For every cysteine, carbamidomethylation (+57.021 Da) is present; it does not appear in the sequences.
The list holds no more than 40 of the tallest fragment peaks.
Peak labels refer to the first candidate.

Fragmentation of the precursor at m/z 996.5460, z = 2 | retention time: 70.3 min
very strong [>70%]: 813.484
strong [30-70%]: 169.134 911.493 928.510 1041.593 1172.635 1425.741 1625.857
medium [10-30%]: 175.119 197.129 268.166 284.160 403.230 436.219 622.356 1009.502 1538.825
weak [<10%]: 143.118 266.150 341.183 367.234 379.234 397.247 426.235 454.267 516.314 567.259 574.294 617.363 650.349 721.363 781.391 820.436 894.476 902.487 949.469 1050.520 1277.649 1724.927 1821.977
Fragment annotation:
y7+: 813.48
y17++: 911.49
y15+: 1625.86
y10+: 1172.64
PV-CO internal: 169.13
y8+: 928.51
y13+: 1425.74
y9+: 1041.59
PV internal: 197.13
PVS internal: 284.16
y14+: 1538.83
b3+: 268.17
y3+: 403.23
y1+: 175.12
y5+: 617.36
a2+: 143.12
PVS-H2O internal: 266.15
y16+: 1724.93
y4+: 516.31
y17+: 1821.98
y17-H2O++: 902.49
b5+: 454.27
IPVS internal: 397.25
b4+: 367.23
Interpretation: GIPVSLN[Ammonia-loss]GVMLDPVTLVER
Match confidence: 70%
Observed mass: 1991.077 Da

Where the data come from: The origin of the sample is Synechocystis sp. PCC 6803 substr. GT-I. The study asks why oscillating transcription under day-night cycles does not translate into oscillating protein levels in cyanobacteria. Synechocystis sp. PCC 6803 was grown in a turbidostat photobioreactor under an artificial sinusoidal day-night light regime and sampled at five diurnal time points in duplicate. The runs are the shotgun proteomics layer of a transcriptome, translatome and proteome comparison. Conditions of this sample: strain: PCC 6803 substrain GT-I; material: cells; medium: BG-11; setting: turbidostat photobioreactor, artificial day-night light regime, 7% CO2. Protein cleavage by trypsin. MS2 spectra: HCD, acquired on Q Exactive HF.